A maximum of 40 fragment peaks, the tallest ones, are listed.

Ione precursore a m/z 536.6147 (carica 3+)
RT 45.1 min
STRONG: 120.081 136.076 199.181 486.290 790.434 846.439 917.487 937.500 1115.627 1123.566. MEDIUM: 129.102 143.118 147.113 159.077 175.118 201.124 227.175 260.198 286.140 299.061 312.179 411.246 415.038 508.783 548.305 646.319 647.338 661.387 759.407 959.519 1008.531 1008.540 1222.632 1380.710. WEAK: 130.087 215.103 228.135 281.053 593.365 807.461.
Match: GGLSAVDAFEIHVHR
Match probability: 0.99
Share of listed intensity explained: 40%
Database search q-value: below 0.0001
Precursor neutral mass: 1606.822 Da
Order not fixed by the main ion series: G1-L3
Annotation: 175.118 y1 +R, 312.179 y2 +H, 411.246 y3 +V, 548.305 y4 +H, 661.387 y5 +I, 790.434 y6 +E, 937.500 y7 +F, 1008.540 y8 +A, 1123.566 y9 +D, 1222.632 y10 +V, 647.338 y11²⁺ +A, 1380.710 y12 +S, 228.135 b3 +GGL, 286.140 int AVD, 120.081 imm(F)
Apparently also in the isolation window: ILSLC[Carbamidomethyl]PEIK (2+, m/z 536.81): 147.113 y1, 227.175 b2, 260.198 y2, 486.290 y4, 646.319 y5, 759.407 y6, 846.439 y7, 959.519 y8

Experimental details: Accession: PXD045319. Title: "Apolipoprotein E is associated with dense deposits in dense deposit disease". Biological source: Homo sapiens. Experimental condition: material: laser-microdissected glomeruli (FFPE kidney biopsy). Protein cleavage by trypsin.